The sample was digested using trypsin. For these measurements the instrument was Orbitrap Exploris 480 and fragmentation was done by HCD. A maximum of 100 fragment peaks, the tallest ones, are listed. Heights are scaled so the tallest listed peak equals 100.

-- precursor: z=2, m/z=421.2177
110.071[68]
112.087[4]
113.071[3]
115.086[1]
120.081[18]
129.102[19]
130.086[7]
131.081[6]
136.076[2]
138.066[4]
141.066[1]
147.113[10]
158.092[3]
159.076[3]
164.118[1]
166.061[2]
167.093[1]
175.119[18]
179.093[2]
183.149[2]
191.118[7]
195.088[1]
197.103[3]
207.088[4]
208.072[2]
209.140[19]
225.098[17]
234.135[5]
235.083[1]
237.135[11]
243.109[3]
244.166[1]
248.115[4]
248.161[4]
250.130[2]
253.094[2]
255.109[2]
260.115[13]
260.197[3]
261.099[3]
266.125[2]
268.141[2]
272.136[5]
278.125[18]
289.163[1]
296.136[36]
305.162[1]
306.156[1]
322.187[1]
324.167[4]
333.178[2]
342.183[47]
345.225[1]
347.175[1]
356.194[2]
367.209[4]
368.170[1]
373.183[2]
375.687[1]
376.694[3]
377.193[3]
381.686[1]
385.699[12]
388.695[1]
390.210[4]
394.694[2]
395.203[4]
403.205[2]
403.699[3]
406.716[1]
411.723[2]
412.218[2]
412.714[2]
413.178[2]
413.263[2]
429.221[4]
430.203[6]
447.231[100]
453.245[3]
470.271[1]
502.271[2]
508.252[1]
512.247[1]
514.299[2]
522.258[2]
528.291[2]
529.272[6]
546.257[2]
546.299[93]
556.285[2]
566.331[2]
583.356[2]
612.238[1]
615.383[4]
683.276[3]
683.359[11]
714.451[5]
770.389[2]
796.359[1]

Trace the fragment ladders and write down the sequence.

Since the precursor at m/z 421.2177 has charge 2+, its neutral mass is 840.421 Da.

The y series is read from the C-terminus and starts from water plus a proton (19.018):
y1 175.119: +156.101 = R
y2 289.163: +114.044 = N
y3 390.210: +101.047 = T
y4 447.231: +57.021 = G
y5 546.299: +99.068 = V
y6 683.359: +137.060 = H
y7 770.389: +87.030 = S
From the last y ion up to MH+: 71.04 = A

b ladder from the N-terminus, baseline proton = 1.007:
b2 159.076: +158.069 = a gap consistent with A + S, or G + T
b3 296.136: +137.060 = H
b4 395.203: +99.067 = V

The peptide that matches is ASHVGTNR, with a calculated mass of 840.420 Da.

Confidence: high
Labelled peaks: 175.119 (y1) | 289.163 (y2) | 390.210 (y3) | 447.231 (y4) | 546.299 (y5) | 683.359 (y6) | 342.183 (y6 2+) | 770.389 (y7) | 385.699 (y7 2+) | 159.076 (b2) | 296.136 (b3) | 395.203 (b4) | 158.092 (y1-NH3) | 272.136 (y2-NH3) | 373.183 (y3-NH3) | 429.221 (y4-H2O) | 430.203 (y4-NH3) | 528.291 (y5-H2O) | 529.272 (y5-NH3) | 333.178 (y6-H2O 2+) | 376.694 (y7-H2O 2+) | 141.066 (b2-H2O) | 278.125 (b3-H2O) | 377.193 (b4-H2O) | 131.081 (a2) | 268.141 (a3) | 367.209 (a4) | 197.103 (int SH-CO) | 207.088 (int SH-H2O) | 209.140 (int HV-CO) | 225.098 (int SH) | 237.135 (int HV) | 306.156 (int SHV-H2O) | 324.167 (int SHV) | 110.071 (imm. H) | 112.087 (imm. R-NH3)